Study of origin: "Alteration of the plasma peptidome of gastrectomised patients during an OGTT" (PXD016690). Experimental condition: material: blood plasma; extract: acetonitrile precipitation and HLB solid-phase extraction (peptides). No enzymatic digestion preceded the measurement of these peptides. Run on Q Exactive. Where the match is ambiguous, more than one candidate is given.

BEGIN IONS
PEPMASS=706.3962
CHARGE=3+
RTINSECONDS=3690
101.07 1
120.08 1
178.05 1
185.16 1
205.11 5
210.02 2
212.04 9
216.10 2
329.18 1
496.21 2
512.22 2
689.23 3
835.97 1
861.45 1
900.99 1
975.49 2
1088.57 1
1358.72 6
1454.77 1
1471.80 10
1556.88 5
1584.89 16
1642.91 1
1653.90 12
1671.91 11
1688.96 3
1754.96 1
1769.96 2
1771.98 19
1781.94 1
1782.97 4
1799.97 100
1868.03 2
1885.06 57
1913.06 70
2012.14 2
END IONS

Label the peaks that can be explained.
1799.97 = b15+; 1913.06 = b16+; 1885.06 = a16+; 1771.98 = a15+; 1584.89 = b13+; 1653.90 = b14-H2O+; 1671.91 = b14+; 1471.80 = b12+; 1358.72 = b11+; 1556.88 = a13+; 2012.14 = b17+; 216.10 = int(TN); 975.49 = b8+; 1454.77 = b12-NH3+; 861.45 = b7+; 1088.57 = b9+; 329.18 = int(TNL)

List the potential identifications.
* IERPTYTNLNRLISQIVS, very strong, 99%

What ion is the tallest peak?
Ion b15+ is the peak at m/z 1799.97: the first 15 residues (IERPTYTNLNRLISQ), charge 1+.